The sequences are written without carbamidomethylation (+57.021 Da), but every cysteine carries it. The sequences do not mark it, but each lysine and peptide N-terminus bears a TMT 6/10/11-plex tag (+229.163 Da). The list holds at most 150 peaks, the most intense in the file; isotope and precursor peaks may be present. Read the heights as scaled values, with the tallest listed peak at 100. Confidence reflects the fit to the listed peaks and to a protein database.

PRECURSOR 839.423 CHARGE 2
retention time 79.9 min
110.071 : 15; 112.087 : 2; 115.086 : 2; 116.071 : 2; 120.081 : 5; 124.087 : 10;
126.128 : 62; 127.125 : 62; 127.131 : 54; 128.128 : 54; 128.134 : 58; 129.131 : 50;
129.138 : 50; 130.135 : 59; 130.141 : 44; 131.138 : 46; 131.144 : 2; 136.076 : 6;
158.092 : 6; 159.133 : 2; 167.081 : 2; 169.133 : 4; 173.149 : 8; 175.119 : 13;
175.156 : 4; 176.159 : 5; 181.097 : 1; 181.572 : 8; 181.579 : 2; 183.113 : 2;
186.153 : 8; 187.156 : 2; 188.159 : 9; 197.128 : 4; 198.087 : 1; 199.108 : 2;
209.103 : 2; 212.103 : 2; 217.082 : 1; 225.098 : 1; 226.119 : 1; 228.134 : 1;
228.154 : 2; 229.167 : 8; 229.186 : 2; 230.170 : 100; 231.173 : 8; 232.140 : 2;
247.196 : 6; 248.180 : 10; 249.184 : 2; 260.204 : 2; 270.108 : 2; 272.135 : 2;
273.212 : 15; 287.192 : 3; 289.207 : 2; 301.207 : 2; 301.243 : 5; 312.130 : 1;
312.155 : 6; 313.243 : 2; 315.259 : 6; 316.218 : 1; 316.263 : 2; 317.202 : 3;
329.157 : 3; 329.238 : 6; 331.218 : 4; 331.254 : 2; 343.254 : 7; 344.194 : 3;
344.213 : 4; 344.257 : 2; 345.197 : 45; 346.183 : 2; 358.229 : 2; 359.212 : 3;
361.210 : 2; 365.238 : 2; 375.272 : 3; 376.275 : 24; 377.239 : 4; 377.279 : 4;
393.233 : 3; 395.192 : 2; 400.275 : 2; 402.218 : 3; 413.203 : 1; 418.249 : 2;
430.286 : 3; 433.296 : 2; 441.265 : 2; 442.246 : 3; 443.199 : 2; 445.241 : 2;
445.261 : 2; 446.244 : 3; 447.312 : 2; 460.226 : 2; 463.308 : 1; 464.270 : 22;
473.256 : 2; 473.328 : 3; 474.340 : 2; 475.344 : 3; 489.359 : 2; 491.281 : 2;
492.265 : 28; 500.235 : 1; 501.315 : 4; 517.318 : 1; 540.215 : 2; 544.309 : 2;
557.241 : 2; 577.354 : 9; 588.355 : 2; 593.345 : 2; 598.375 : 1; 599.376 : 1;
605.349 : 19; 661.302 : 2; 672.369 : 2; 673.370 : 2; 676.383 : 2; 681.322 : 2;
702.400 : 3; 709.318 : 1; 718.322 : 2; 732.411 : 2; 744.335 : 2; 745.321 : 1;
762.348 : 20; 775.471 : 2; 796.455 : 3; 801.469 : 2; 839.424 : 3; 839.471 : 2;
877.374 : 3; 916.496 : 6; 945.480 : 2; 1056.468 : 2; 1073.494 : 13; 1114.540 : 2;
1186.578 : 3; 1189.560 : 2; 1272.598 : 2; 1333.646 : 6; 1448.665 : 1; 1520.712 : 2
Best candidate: DFLPVDTSNNNGR - confident, 99%
Modified residues: only the fixed ones; Backbone bonds with an ion: 11 of 12; Protein match: Receptor-type tyrosine-protein phosphatase delta (Ptprd, Q64487); Species: Mus musculus; Residues the ladder does not order: S8-N9
Identified fragments: imm(R-NH3) 112.087; imm(F) 120.081; tag reporter 126.128; tag reporter 127.125; tag reporter 127.131; tag reporter 128.128; tag reporter 128.134; tag reporter 129.131; tag reporter 129.138; tag reporter 130.135; tag reporter 130.141; tag reporter 131.138; tag reporter 131.144; y1-NH3 158.092; y1 175.119; cleaved tag 230.170; cleaved tag iso1 231.173; y2 232.140; internal-PVD 312.155; a1 317.202; y3-NH3 329.157; b1 345.197; y3 346.183; internal-PVDT 413.203; y4-NH3 443.199; y4 460.226; a2 464.270; b2 492.265; internal-PVDTS 500.235; y5-NH3 557.241; a3 577.354; b3 605.349; y6 661.302; b4 702.400; y7-H2O 744.335; y7-NH3 745.321; y7 762.348; b5 801.469; precursor 2+ 839.424; y8 877.374; b6 916.496; y10-NH3 1056.468; y10 1073.494; y11 1186.578; y12 1333.646

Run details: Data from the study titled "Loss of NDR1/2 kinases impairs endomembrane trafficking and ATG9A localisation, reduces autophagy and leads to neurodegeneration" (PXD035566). Origin (species): Mus musculus. The sample: strain: C57BL/6J background; material: hippocampus; time: postnatal day 20; extract: total proteome (phospho-enrichment flow-through), high-pH reversed-phase fraction; tmt mix: 5 control and 5 Ndr1/2 double knockout hippocampi; fraction: high-pH fraction 4. Protein digestion was performed with trypsin. Instrument: Orbitrap Eclipse, HCD.